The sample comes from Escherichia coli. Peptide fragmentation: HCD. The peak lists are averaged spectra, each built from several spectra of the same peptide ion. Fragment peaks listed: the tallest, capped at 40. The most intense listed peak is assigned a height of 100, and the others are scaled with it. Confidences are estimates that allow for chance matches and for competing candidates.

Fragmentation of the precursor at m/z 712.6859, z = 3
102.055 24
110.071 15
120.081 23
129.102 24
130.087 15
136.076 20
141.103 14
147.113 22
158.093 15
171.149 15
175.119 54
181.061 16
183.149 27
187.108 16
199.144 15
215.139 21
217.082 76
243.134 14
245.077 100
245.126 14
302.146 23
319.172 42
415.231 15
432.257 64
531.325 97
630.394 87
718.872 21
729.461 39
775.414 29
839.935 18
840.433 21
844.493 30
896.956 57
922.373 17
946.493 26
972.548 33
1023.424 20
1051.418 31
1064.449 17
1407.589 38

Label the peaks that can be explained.
175.12 -> y1 +R | 319.17 -> y3 +GS | 432.26 -> y4 +I | 531.33 -> y5 +V | 630.39 -> y6 +V | 729.46 -> y7 +V | 844.49 -> y8 +D | 972.55 -> y10 +GA | 718.87 -> y14++ | 775.41 -> y15++ +L | 839.94 -> y16++ +E | 896.96 -> y17++ +N | 946.49 -> y18++ +V | 245.08 -> b2 +DE | 922.37 -> b8 | 1051.42 -> b9 +E | 1407.59 -> b13 | 158.09 -> y1-NH3 | 245.13 -> y2-NH3 | 302.15 -> y3-NH3 | 415.23 -> y4-NH3 | 217.08 -> a2 | 1023.42 -> a9 | 171.15 -> internal-VV-CO | 199.14 -> internal-VV | 215.14 -> internal-EL-CO | 243.13 -> internal-EL | 102.06 -> Imm-E | 840.43 -> y16++ isotope

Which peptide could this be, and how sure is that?
DEVNELAEELGADVVVIGSR, carrying a sodium ion in place of a proton (+21.982 Da) at an undetermined site - 99%

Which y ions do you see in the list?
y1, y3, y4, y5, y6, y7, y8, y10, y14, y15, y16, y17 and y18.

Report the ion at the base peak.
The ion b2 gives the peak at m/z 245.077; it corresponds to the first 2 residues (DE), charge 1+.